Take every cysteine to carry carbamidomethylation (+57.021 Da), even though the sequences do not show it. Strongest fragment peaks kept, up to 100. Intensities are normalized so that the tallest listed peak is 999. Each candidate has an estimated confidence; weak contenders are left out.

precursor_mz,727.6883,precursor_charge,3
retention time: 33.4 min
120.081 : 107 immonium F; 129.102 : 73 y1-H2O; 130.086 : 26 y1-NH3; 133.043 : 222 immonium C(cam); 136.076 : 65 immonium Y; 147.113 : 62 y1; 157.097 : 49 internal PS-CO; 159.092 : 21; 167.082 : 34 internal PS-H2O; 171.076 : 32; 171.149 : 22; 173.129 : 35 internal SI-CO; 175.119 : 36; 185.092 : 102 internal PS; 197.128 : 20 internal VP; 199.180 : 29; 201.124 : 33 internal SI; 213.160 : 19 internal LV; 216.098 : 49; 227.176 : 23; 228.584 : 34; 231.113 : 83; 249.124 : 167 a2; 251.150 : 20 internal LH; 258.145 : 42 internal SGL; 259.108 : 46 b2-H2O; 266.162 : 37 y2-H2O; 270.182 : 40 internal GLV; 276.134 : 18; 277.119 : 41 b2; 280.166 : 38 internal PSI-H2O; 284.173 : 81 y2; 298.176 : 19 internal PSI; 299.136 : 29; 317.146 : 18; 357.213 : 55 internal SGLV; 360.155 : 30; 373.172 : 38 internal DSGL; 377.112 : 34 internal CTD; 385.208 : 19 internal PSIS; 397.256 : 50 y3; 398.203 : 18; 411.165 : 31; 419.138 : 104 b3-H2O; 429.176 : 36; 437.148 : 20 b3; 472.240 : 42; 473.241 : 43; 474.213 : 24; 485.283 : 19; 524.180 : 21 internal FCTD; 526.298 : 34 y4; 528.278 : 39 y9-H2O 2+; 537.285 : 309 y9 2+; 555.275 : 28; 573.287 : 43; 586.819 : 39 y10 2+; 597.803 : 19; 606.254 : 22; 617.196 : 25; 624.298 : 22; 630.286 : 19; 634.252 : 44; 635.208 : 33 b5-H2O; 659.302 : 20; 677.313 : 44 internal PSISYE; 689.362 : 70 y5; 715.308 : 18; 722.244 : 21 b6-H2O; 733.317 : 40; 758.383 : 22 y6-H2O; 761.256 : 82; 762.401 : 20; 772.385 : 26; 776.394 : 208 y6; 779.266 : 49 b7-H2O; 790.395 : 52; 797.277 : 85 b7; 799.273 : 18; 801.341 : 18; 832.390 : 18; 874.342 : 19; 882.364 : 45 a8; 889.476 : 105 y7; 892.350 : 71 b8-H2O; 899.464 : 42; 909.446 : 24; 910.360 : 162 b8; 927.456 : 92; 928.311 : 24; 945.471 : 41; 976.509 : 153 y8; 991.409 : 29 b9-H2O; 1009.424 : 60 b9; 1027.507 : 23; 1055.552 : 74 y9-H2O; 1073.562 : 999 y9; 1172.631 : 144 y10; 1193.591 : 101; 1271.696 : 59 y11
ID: EFCTDSGLVVPSISYELHK
Estimated probability: 99%
Formula: C97H149N23O32S | Monoisotopic mass: 2180.0460 Da | Error: -1.3 ppm | Explained intensity: 75% | Bond coverage: 14 of 18 | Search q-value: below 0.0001 | Order taken from the database: E1-F2, T4-G7

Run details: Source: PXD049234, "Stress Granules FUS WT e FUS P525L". The sample material stems from Homo sapiens. Conditions of this sample: material: stress granule immunoprecipitate; genotype: FUS P525L; treatment: anti-GFP pull-down (GFP-G3BP1); stress: sodium arsenite 0.5 mM. Proteolysis: trypsin. Spectra from Orbitrap Exploris 480, fragmentation method HCD.